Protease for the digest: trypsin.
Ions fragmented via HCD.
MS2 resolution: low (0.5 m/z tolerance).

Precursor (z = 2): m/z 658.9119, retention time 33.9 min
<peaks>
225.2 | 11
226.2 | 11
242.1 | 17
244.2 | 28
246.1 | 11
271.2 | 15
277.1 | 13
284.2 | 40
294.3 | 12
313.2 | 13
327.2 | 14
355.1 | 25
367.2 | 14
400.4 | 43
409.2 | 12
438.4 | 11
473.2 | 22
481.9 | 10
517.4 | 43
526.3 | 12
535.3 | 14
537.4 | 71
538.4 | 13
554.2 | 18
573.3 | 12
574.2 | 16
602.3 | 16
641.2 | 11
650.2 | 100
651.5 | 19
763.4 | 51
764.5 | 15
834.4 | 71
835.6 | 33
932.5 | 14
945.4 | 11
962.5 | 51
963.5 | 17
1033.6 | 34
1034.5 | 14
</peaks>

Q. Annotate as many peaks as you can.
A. y2 244.2 | y3 400.4 | y6 763.4 | y7 834.4 | y8 962.5 | y8(2+) 481.9 | y9 1033.6 | y9(2+) 517.4 | y11(2+) 602.3 | b3 284.2 | b4 355.1 | b6 554.2 | y8-17 945.4 | a4 327.2 | y4 or b10(2+) 537.4 | y6 13C 764.5 | y7 13C 835.6 | y8 13C 963.5 | y9 13C 1034.5

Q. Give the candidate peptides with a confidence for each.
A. LGIAQAILHRPK
Confidence: very strong

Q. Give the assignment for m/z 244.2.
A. The m/z 244.2 peak is y2, meaning the last 2 residues (PK), charge 1+.

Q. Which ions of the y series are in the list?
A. y2, y3, y6, y7, y8, y9 and y11.